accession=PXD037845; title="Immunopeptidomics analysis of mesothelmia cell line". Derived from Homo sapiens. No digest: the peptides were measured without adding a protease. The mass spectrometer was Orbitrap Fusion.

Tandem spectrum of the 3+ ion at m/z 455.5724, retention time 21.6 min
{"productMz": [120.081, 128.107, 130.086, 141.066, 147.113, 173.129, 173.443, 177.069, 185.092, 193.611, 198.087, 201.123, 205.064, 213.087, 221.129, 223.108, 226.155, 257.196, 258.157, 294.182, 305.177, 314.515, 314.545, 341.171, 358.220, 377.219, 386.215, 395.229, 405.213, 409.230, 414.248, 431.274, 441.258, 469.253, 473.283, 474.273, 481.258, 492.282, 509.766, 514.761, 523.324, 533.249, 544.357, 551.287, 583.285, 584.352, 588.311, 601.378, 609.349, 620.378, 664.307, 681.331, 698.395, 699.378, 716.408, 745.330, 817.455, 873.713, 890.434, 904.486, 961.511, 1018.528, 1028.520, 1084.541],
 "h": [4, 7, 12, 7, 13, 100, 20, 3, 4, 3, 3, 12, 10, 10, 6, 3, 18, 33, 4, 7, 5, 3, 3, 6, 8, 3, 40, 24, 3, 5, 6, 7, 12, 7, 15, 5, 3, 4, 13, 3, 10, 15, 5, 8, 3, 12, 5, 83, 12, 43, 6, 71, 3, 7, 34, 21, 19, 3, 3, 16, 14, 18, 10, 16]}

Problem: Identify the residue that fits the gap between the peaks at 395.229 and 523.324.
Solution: For a gap of 128.095, the match is lysine (K), with residue mass 128.095.

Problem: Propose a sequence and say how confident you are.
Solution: {"RTQM[Oxidation]PDPKTFK": "99%"}

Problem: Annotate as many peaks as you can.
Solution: 147.113 y1+, 294.182 y2+, 395.229 y3+, 523.324 y4+, 620.378 y5+, 258.157 b2+, 386.215 b3+, 193.611 b3++, 533.249 b4+, 745.330 b6+, 130.086 y1-NH3+, 377.219 y3-H2O+, 469.253 b4-CH4SO+, 681.331 b6-CH4SO+, 358.220 a3+, 474.273 int. PKTF, 120.081 imm(F)

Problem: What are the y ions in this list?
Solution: y1, y2, y3, y4 and y5.

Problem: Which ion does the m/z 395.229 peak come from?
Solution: m/z 395.229, ion y3+, the last 3 residues (TFK), charge 1+.